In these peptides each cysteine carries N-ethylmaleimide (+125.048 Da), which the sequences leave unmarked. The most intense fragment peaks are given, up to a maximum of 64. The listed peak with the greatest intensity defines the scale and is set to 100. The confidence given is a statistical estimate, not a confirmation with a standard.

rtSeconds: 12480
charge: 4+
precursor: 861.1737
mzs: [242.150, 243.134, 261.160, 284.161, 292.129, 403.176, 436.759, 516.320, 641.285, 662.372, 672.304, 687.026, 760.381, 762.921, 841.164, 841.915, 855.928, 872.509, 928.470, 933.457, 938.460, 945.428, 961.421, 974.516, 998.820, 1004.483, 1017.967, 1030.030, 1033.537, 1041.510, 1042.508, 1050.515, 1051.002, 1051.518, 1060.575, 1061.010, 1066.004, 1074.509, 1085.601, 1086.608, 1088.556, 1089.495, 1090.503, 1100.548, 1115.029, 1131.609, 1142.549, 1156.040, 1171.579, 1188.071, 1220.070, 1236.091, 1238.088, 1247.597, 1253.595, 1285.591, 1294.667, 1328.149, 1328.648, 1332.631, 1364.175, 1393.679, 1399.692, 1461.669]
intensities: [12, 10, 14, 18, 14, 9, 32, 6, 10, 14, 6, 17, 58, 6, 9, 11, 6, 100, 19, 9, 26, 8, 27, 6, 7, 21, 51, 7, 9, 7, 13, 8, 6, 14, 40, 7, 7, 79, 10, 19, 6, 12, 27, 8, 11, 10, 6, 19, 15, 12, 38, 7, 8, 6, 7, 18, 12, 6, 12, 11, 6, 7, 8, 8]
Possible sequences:
#1 KPASFM(ox)TSICDERGQELIYAGMPISEVLSK (very likely)
Modified residues: oxidation on M6; Monoisotopic mass: 3440.6666 Da; Precursor mass error: -0.3 ppm; Intensity explained: 47%; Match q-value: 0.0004; Precursor neutral mass: 3440.666 Da
Labelled peaks: 243.134 -> internal EL, 292.129 -> internal YAG, 436.759 -> y8^2, 641.285 -> b16^3, 662.372 -> y6, 872.509 -> y8, 961.421 -> b16^2, 1017.967 -> b17^2, 1060.575 -> y10, 1066.004 -> b18-NH3^2, 1074.509 -> b18^2, 1131.609 -> y11, 1156.040 -> b19^2, 1220.070 -> b21^2, 1285.591 -> b22^2, 1294.667 -> y12

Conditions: In terms of species, the sample is from Drosophila melanogaster. Sample conditions: strain: S2R+; material: cells; genotype: control knockdown (lacZ dsRNA). Enzyme used for proteolysis: trypsin. Acquisition details: instrument Q Exactive Plus, fragmentation HCD.